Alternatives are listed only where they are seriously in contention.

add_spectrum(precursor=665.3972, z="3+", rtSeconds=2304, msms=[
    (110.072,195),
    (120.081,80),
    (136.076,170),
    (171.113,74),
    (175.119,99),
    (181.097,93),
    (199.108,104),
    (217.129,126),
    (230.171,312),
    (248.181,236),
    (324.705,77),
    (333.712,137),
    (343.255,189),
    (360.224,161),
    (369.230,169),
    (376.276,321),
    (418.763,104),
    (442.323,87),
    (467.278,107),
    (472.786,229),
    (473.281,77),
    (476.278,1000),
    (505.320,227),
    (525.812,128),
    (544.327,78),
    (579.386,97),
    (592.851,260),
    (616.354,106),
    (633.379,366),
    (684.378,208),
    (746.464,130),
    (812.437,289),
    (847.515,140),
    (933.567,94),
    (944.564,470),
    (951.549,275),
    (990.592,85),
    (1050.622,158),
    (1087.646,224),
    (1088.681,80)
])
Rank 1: (tmt)-LVHSAVDVPTIQEK(tmt)
Probability: 99%
Other candidates: n/a
Mods: a TMT 6/10/11-plex tag on the N-terminus and a TMT 6/10/11-plex tag on K14
Monoisotopic mass: 1993.1614 Da
Precursor error: +4.2 ppm
Share of listed intensity explained: 71%
Bonds covered: 13 of 13
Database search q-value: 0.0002
Organism: Rattus norvegicus
Neutral mass: 1993.170 Da
Peak identities:
- 376.276: y1
- 505.320: y2
- 633.379: y3
- 746.464: y4
- 847.515: y5
- 944.564: y6
- 472.786: y6²⁺
- 343.255: b1
- 442.323: b2
- 579.386: b3
- 333.712: b4²⁺
- 369.230: b5²⁺
- 418.763: b6²⁺
- 951.549: b7
- 476.278: b7²⁺
- 1050.622: b8
- 525.812: b8²⁺
- 616.354: y3-NH3
- 324.705: b4-H2O²⁺
- 360.224: b5-H2O²⁺
- 171.113: internal-AV
- 181.097: internal-PT-H2O
- 199.108: internal-PT
- 110.072: immonium H
- 230.171: tag ion

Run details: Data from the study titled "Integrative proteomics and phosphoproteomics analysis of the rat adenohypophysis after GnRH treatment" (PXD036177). This one is from Rattus norvegicus. Sample details: material: adenohypophysis; multiplexed conditions: negative control and GnRH (gonadorelin) treated. The protease here was trypsin. Instrument: Q Exactive HF, HCD.